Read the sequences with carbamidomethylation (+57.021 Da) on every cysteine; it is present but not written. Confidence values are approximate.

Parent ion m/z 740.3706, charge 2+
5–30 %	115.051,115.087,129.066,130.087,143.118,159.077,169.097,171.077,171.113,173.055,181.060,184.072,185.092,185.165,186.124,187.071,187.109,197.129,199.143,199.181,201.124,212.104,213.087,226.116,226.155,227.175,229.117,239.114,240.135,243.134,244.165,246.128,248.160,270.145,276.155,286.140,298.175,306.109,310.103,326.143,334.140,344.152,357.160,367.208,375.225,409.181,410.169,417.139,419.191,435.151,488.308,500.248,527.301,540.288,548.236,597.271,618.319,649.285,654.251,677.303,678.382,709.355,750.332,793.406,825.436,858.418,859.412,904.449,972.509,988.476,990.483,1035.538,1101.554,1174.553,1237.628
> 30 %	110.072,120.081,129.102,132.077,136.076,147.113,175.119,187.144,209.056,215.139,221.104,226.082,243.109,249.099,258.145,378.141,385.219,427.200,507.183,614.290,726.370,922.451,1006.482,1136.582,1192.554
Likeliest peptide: NQTTIEDW[+3.9949]IVEK
Confidence: 0.90
Modified residues: oxidation to kynurenine on W8
Monoisotopic mass: 1478.7253 Da
Mass error: +0.9 ppm
Intensity explained: 31%
Bonds covered: 10 of 11
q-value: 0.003
Residues the ladder does not order: N1-Q2
Peak assignments:
m/z 243.109: b2
m/z 129.102: y1-H2O
m/z 226.082: b2-NH3
m/z 147.113: y1
m/z 922.451: y7
m/z 258.145: y2-H2O
m/z 1136.582: y9
m/z 427.200: b4-H2O
m/z 375.225: y3
m/z 130.087: y1-NH3
m/z 793.406: y6
m/z 1035.538: y8
m/z 276.155: y2
m/z 435.151: int EDW[+3.9949]
m/z 1237.628: y10
m/z 548.236: int IEDW[+3.9949]
m/z 678.382: y5
m/z 344.152: b3
m/z 488.308: y4
m/z 419.191: int DW[+3.9949]I
m/z 326.143: b3-H2O
m/z 417.139: int EDW[+3.9949]-H2O
m/z 904.449: y7-H2O

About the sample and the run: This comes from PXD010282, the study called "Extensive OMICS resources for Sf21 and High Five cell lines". The study's record names Spodoptera frugiperda and Trichoplusia ni. The sample: strain: Sf21; material: cells; extract: tryptic peptides, high pH reversed-phase prefractionated; method: MaxQuant Andromeda peak list, HCD FTMS. The protease used was trypsin. Fragments with a clear isotope pattern were recalculated as singly charged ions.